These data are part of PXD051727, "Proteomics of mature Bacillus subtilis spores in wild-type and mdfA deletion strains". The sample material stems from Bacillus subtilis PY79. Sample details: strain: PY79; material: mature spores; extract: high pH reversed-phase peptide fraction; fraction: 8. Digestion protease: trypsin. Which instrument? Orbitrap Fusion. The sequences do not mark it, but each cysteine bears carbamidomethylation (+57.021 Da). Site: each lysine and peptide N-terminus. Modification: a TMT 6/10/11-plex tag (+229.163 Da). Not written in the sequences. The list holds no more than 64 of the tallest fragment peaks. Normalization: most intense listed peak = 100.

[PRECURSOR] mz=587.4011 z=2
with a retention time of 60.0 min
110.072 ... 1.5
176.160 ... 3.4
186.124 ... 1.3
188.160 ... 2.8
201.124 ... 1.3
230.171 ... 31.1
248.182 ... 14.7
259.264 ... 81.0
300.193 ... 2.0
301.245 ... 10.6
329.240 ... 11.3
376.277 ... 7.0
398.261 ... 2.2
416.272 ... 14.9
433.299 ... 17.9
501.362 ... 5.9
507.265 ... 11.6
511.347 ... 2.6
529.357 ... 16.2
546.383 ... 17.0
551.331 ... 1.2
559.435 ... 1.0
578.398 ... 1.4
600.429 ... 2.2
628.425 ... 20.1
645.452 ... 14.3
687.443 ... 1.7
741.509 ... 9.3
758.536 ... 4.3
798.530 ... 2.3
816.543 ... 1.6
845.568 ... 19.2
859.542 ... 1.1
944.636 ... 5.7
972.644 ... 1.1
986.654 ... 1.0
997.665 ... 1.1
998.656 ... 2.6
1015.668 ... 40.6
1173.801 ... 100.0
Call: VSIVIGK (99%)
Modifications: only the fixed ones | Mass error: -1.9 ppm | Intensity explained: 64% | Cleavages seen: 6 of 6 | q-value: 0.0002 | Protein's organism: Bacillus subtilis | Order taken from the database: none
What each peak is:
110.072 ... 1.5 "?"
176.160 ... 3.4 "?"
186.124 ... 1.3 "?"
188.160 ... 2.8 "?"
201.124 ... 1.3 "?"
230.171 ... 31.1 "tag ion"
248.182 ... 14.7 "?"
259.264 ... 81.0 "?"
300.193 ... 2.0 "int. SIV"
301.245 ... 10.6 "a1"
329.240 ... 11.3 "b1"
376.277 ... 7.0 "y1"
398.261 ... 2.2 "b2-H2O"
416.272 ... 14.9 "b2"
433.299 ... 17.9 "y2"
501.362 ... 5.9 "a3"
507.265 ... 11.6 "?"
511.347 ... 2.6 "b3-H2O"
529.357 ... 16.2 "b3"
546.383 ... 17.0 "y3"
551.331 ... 1.2 "?"
559.435 ... 1.0 "?"
578.398 ... 1.4 "prec-H2O++"
600.429 ... 2.2 "a4"
628.425 ... 20.1 "b4"
645.452 ... 14.3 "y4"
687.443 ... 1.7 "?"
741.509 ... 9.3 "b5"
758.536 ... 4.3 "y5"
798.530 ... 2.3 "b6"
816.543 ... 1.6 "?"
845.568 ... 19.2 "y6"
859.542 ... 1.1 "?"
944.636 ... 5.7 "?"
972.644 ... 1.1 "?"
986.654 ... 1.0 "?"
997.665 ... 1.1 "?"
998.656 ... 2.6 "?"
1015.668 ... 40.6 "?"
1173.801 ... 100.0 "prec"